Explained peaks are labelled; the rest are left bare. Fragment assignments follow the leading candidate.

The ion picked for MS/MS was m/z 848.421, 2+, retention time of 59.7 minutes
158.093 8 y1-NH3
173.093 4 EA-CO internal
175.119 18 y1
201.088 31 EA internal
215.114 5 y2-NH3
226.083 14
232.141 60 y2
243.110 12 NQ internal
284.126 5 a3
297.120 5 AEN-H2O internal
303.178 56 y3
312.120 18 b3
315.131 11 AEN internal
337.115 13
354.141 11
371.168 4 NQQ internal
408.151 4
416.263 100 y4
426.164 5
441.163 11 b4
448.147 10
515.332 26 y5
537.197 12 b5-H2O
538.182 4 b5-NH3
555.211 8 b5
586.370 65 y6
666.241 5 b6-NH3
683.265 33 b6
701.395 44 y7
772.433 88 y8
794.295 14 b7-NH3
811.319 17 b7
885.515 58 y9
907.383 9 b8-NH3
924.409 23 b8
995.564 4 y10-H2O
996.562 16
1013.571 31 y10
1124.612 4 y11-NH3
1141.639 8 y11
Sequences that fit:
1. (-17.03)-QEAENQQLADAVLAGR | 99%
Modified residues: cyclisation to pyroglutamate on the N-terminus
Formula: C70H114N22O27
Calculated monoisotopic mass: 1694.8224 Da
Cleavages seen: 13 of 15
Neutral mass: 1694.827 Da
Order taken from the database: Q1-A3

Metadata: Sample from Homo sapiens. Digestion: trypsin. Fragmentation was carried out by HCD.